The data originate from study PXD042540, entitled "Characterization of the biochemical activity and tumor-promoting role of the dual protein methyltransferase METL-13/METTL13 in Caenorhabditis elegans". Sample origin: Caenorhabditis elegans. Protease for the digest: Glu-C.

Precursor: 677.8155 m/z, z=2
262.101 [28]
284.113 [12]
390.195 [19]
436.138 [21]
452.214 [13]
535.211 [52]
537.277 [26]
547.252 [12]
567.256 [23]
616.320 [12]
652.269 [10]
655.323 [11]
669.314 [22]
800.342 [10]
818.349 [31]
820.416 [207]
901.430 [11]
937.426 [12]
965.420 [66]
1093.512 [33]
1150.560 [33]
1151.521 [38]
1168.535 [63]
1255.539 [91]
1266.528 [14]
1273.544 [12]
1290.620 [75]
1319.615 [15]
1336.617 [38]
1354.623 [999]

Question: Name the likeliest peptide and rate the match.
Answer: VSSNM[Oxidation]PWFKGW
Assignment confidence: 0.99

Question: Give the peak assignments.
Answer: y4 = 537.277, y6 = 820.416, y9 = 1168.535, y10 = 1255.539, b5 = 535.211, b7 = 818.349, b8 = 965.420, b9 = 1093.512, b9^2+ = 547.252, b7-H2O = 800.342, b10-NH3^2+ = 567.256, a8 = 937.426, precursor-NH3^2+ = 669.314, precursor = 1354.623, internal PWFKG = 616.320